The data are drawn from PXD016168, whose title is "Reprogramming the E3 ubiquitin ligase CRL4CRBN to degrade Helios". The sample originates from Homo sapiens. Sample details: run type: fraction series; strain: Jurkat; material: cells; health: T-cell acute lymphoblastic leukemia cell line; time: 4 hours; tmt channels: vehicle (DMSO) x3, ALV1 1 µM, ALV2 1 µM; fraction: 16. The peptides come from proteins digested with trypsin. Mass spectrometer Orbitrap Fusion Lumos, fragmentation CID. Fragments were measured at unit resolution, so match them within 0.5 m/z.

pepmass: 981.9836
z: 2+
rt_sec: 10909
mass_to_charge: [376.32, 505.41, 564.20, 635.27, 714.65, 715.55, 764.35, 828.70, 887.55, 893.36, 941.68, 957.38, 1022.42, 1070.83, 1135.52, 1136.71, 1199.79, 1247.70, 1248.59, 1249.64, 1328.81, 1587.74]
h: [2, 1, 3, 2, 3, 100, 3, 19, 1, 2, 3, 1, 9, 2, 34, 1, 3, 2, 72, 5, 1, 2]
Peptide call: [Acetyl]-M[Oxidation]ENMAEEELLPLEK[TMT6plex] (prob. 0.75); else [Acetyl]-MENM[Oxidation]AEEELLPLEK[TMT6plex] (prob. 0.20)
Taxon: Homo sapiens
What each peak is for the first candidate:
715.55: y4+
1248.59: b10+
1135.52: b9+
828.70: y5+
1022.42: b8+
1249.64: b10+ 13C
941.68: y6+
764.35: b6+
564.20: b4+
1199.79: y8+
635.27: b5+
893.36: b7+
1070.83: y7+
376.32: y1+
1587.74: b13+
1136.71: b9+ 13C
505.41: y2+